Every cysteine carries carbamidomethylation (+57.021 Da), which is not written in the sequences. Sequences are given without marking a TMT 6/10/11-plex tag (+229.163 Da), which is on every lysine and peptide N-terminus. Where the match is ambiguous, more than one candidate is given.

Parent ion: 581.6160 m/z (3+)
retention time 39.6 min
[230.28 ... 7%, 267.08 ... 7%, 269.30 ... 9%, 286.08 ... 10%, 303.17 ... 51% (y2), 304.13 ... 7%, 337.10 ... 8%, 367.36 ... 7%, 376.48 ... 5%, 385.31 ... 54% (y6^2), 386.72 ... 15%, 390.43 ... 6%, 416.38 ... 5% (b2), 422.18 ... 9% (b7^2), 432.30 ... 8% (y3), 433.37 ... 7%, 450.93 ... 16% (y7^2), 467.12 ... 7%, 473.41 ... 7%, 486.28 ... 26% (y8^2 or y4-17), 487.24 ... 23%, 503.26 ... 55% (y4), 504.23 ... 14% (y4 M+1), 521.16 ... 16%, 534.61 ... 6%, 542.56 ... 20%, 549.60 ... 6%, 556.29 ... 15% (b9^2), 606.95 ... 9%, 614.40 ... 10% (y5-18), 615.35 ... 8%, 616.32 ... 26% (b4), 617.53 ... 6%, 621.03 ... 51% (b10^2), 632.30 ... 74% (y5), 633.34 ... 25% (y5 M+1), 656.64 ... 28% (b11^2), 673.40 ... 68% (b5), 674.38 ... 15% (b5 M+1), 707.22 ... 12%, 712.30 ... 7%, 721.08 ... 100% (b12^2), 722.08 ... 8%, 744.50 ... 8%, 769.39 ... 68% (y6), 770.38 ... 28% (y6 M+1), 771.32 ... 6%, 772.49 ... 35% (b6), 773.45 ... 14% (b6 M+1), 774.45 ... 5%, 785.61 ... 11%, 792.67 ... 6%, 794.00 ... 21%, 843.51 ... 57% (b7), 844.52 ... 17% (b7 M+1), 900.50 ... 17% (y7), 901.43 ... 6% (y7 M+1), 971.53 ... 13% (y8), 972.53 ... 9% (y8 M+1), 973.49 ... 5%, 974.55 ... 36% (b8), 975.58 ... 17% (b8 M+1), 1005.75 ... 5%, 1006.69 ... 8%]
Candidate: DAAEGVAMHEAEQR
Reliability: near certain, 99%
Alternative assignments: n/a
PTMs: only the fixed ones | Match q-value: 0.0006 | Protein's organism: Pelagomonas calceolata | Order taken from the database: D1-A2, A3-E4, Q13-R14

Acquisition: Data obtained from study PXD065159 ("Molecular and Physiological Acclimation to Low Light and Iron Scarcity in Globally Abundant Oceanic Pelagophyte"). Organism(s): Pelagomonas calceolata. Sample conditions: strain: CCMP1756; material: cells; medium: Aquil synthetic seawater; mixed conditions: iron replete, deplete and resupply at high and low light, day and night, plus pooled reference; fraction: 4. Digest: trypsin. Tandem mass spectra were obtained on LTQ Orbitrap Velos by means of CID fragmentation. Fragments were measured at unit resolution, so match them within 0.5 m/z.